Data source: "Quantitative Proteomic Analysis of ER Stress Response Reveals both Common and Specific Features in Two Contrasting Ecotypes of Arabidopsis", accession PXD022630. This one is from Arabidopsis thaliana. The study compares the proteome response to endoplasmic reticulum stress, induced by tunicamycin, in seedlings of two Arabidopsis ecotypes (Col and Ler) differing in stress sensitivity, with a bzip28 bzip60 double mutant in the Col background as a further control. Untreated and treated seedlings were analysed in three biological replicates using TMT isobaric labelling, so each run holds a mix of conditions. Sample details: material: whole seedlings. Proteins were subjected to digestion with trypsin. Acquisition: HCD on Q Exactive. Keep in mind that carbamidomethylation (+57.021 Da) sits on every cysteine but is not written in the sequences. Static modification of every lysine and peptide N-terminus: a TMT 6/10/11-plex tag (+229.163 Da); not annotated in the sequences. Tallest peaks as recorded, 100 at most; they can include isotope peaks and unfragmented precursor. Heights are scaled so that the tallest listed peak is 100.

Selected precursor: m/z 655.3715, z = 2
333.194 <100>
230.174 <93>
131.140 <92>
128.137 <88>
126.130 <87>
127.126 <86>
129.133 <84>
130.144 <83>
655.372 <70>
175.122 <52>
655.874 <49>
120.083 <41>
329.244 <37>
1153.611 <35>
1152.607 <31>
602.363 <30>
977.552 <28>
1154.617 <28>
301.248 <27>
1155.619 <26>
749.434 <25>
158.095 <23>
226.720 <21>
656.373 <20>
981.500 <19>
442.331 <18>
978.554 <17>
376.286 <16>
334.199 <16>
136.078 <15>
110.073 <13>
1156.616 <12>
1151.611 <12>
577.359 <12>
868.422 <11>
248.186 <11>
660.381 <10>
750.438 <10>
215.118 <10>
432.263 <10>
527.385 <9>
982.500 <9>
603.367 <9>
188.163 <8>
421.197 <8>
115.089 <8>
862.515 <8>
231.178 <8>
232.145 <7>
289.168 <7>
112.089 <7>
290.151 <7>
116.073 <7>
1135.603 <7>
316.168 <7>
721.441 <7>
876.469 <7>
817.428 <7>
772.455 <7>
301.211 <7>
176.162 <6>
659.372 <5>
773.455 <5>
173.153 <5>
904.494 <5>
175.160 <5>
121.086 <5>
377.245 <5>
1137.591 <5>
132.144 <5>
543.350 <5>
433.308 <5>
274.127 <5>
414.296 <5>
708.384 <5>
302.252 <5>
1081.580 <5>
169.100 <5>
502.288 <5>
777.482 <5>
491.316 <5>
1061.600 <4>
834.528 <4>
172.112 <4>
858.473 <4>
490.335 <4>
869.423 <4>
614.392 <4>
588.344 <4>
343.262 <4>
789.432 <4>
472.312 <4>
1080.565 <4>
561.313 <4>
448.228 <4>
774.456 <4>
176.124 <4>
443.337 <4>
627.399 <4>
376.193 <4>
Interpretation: VLCFLDTGR
Confidence: 99%
Modified residues: only the fixed ones
Theoretical neutral mass: 1308.7063 Da
Cleavages seen: 8 of 8
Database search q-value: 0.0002
Precursor neutral mass: 1308.728 Da
Residues whose order the peaks leave open: none
Ion assignments: 112.089 = imm R-NH3, 120.083 = imm F, 121.086 = imm F M+1, 126.130 = reporter ion, 127.126 = reporter ion, 128.137 = reporter ion, 129.133 = reporter ion, 130.144 = reporter ion, 131.140 = reporter ion, 132.144 = reporter ion M+1, 158.095 = y1-NH3, 175.122 = y1, 176.124 = y1 M+1, 215.118 = y2-NH3, 230.174 = whole tag, 231.178 = whole tag M+1, 232.145 = y2, 274.127 = int. LC, 301.248 = a1, 302.252 = a1 M+1, 316.168 = y3-NH3, 329.244 = b1, 333.194 = y3, 334.199 = y3 M+1, 376.193 = int. FLD, 421.197 = int. LCF, 442.331 = b2, 443.337 = b2 M+1, 448.228 = y4, 561.313 = y5, 602.363 = b3, 603.367 = b3 M+1, 655.372 = p^2+, 655.874 = p^2+ M+1, 656.373 = p^2+ M+2, 708.384 = y6, 721.441 = a4, 749.434 = b4, 750.438 = b4 M+1, 834.528 = a5, 862.515 = b5, 868.422 = y7, 869.423 = y7 M+1, 977.552 = b6, 978.554 = b6 M+1, 981.500 = y8, 982.500 = y8 M+1